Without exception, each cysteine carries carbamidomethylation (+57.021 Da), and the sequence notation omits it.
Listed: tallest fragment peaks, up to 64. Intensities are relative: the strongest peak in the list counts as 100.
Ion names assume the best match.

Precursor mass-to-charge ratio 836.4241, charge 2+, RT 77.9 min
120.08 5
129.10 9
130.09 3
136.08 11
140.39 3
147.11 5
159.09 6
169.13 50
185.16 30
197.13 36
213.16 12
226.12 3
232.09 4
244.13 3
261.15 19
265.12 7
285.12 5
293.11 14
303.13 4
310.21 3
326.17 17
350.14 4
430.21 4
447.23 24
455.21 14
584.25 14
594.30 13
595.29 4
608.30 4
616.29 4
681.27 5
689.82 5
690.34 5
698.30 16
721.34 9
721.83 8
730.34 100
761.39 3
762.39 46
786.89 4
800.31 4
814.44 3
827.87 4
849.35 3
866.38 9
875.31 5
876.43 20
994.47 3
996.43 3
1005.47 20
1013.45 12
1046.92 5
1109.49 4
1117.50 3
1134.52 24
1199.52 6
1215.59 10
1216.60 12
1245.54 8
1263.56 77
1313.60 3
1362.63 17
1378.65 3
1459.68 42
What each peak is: 147.11 y1 +K, 261.15 y2 +N, 447.23 y3 +W, 594.30 y4 +F, 762.39 y6 +PA, 876.43 y7 +N, 1005.47 y8 +E, 1134.52 y9 +E, 1263.56 y10 +E, 1362.63 y11 +V, 1459.68 y12 +P, 730.34 y12++, 786.89 y13++ +I, 213.16 b2 +VI, 310.21 b3 +P, 129.10 y1-H2O, 130.09 y1-NH3, 244.13 y2-NH3, 430.21 y3-NH3, 1245.54 y10-H2O, 721.34 y12-H2O++, 721.83 y12-NH3++, 185.16 a2, 169.13 PV-CO internal, 197.13 PV internal, 326.17 PVE internal, 455.21 PVEE internal, 584.25 PVEEE internal, 616.29 PAFWN internal, 698.30 PVEEEN internal, 120.08 immonium F, 159.09 immonium W
Best candidate: VIPVEEENPAFWNK
Certainty: very strong, 99%
Calculated mass: 1670.8304 Da | Share of listed intensity explained: 80% | Bond coverage: 12 of 13 | Observed mass: 1670.834 Da | Peptide ends: one end was not made by the enzyme | Order not shown by the fragments: P9-A10

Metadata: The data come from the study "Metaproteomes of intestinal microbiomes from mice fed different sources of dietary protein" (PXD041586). Sample conditions: strain: C57BL/6J; material: feces; treatment: 20% casein protein diet. enzyme=trypsin. The spectra come from Q Exactive HF, and fragmentation was by HCD.